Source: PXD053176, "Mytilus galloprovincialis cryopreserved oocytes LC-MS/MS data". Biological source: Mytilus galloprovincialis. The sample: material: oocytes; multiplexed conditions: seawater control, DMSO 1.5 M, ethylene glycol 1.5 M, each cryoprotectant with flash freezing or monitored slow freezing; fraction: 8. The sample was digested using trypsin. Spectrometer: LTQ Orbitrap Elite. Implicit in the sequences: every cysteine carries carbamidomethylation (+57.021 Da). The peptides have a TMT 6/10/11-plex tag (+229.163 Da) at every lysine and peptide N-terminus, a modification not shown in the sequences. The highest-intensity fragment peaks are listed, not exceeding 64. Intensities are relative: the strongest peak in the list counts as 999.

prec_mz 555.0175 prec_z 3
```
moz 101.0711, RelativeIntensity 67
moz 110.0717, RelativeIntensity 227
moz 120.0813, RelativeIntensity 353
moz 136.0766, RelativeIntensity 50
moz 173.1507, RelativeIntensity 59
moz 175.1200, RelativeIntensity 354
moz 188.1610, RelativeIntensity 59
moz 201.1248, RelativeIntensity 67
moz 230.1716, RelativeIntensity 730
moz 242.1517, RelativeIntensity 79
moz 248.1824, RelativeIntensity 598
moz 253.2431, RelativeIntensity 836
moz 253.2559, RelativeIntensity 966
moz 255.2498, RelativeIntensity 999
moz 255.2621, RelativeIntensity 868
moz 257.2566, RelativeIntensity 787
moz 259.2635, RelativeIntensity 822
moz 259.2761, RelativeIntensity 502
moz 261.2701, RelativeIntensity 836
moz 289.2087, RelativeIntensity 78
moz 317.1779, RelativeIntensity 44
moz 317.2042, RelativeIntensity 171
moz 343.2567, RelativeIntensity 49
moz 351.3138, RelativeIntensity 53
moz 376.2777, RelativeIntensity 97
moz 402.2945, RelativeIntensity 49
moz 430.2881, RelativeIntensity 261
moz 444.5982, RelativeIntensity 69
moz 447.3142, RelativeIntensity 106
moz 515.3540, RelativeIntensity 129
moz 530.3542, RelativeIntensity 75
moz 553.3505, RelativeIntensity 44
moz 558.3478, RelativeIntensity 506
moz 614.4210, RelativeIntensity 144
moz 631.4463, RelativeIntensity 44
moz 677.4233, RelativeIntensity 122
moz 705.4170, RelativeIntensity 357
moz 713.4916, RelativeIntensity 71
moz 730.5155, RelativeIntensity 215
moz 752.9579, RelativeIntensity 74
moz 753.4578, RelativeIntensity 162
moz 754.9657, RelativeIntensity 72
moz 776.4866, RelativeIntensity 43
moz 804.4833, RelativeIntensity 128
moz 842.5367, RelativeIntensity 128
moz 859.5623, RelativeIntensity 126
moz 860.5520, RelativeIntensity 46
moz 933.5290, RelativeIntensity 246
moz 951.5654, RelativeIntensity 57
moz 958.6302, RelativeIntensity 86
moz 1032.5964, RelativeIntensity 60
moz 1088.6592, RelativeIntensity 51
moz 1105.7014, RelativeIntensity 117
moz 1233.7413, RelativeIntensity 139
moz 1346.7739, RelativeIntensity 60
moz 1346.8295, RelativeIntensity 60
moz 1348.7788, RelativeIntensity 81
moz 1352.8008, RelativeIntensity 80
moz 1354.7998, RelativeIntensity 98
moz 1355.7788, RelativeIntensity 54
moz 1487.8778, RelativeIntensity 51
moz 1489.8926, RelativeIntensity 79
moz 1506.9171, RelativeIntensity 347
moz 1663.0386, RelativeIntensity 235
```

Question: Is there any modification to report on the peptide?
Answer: No, none to report.

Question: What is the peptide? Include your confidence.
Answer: SLQFVEVVKR
How sure: 0.99

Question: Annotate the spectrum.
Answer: 101.07 -> imm. Q, 120.08 -> imm. F, 175.12 -> y1, 230.17 -> tag ion, 289.21 -> a1, 317.20 -> b1, 402.29 -> a2, 430.29 -> b2, 515.35 -> y2-NH3, 530.35 -> a3, 553.35 -> y7++, 558.35 -> b3, 614.42 -> y3-NH3, 631.45 -> y3, 677.42 -> a4, 705.42 -> b4, 713.49 -> y4-NH3, 730.52 -> y4, 776.49 -> a5, 804.48 -> b5, 842.54 -> y5-NH3, 859.56 -> y5, 933.53 -> b6, 958.63 -> y6, 1032.60 -> b7, 1088.66 -> y7-NH3, 1105.70 -> y7, 1346.83 -> y9, 1663.04 -> parent

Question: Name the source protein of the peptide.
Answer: Aspartate beta-hydroxylase (MGAL_10B069018, A0A8B6BDF7), residues 70 to 79.

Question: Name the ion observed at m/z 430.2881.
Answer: m/z 430.2881 corresponds to b2, i.e. the first 2 residues (SL), charge 1+.

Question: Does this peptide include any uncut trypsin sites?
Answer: The count is 1, after K9.

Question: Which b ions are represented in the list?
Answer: b1, b2, b3, b4, b5, b6 and b7.